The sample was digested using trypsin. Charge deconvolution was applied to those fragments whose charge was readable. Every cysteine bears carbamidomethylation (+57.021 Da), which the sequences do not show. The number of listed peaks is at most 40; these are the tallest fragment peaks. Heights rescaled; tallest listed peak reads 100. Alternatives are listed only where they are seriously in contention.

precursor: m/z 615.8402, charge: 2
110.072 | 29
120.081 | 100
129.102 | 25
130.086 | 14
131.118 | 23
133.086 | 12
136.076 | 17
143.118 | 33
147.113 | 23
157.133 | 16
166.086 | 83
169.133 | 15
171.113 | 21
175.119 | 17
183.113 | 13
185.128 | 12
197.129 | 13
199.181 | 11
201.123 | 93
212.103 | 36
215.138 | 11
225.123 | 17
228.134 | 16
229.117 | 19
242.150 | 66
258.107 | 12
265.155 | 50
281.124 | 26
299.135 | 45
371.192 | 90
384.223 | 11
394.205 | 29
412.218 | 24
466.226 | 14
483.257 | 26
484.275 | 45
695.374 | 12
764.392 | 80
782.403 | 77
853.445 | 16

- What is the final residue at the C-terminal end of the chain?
  That is phenylalanine (F).

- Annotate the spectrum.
  y1 +F = 166.086; y2 +V = 265.155; b2 +LQ = 242.150; b3 +E = 371.192; b4 +I = 484.275; b6 +PN = 695.374; b7 +S = 782.403; b2-NH3 = 225.123; b7-H2O = 764.392; internal-AV-CO = 143.118; internal-LA-CO = 157.133; internal-AV = 171.113; internal-SL-H2O = 183.113; internal-LA = 185.128; internal-SL = 201.123; internal-PN = 212.103; internal-QE = 258.107; internal-PNS-H2O = 281.124; internal-PNS = 299.135; internal-IPNS = 412.218; internal-PNSLA = 483.257; imm F = 120.081

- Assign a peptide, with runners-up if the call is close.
  LQEIPNSLAVF (prob. 0.99)

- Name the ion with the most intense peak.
  mz=120.081; ion=imm F; description=the immonium ion of phenylalanine

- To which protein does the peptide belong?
  NADPH--cytochrome P450 reductase (LOC118266656, A0A9R0EID6, Spodoptera frugiperda), residues 136 to 146; the same sequence is also encoded elsewhere (other genes: 1).